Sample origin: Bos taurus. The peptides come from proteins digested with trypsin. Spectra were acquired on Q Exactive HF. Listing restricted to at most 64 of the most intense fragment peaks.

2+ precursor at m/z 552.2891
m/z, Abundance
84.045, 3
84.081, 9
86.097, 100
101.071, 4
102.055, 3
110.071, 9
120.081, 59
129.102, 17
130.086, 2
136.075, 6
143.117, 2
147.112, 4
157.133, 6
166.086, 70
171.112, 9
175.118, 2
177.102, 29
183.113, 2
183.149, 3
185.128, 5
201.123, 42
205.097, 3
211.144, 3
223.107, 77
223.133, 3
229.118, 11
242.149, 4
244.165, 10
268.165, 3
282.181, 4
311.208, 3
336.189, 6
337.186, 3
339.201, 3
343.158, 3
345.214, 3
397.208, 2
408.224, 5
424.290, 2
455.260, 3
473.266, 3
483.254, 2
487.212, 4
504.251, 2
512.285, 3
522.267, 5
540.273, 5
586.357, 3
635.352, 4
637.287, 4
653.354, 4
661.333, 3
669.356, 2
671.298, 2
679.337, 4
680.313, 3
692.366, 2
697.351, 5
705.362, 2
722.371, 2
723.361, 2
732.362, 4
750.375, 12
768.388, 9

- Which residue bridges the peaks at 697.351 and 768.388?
  The gap comes to 71.037. The residue that fits is alanine (A), residue mass 71.037.

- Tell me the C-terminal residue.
  Phenylalanine, F.

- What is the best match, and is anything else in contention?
  DLGGSGPLAIGF
Confidence: 99%
Other candidates: none

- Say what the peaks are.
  {"86.097": "immonium L/I", "223.107": "y2", "166.086": "y1", "120.081": "immonium F", "201.123": "a2", "750.375": "b9-H2O", "229.118": "b2", "768.388": "b9", "171.112": "int(LG)", "157.133": "int(LA-CO)", "336.189": "y3", "185.128": "int(LA)", "697.351": "b8", "282.181": "int(PLA)", "242.149": "int(AIG)", "679.337": "b8-H2O", "487.212": "b6", "339.201": "int(GPLA)", "268.165": "int(GPL)", "343.158": "b4", "183.149": "int(PL-CO)", "205.097": "y2-H2O", "211.144": "int(PL)", "669.356": "a8", "143.117": "int(LG-CO)"}

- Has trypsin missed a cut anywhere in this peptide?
  No.

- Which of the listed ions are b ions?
  b2, b4, b6, b8 and b9.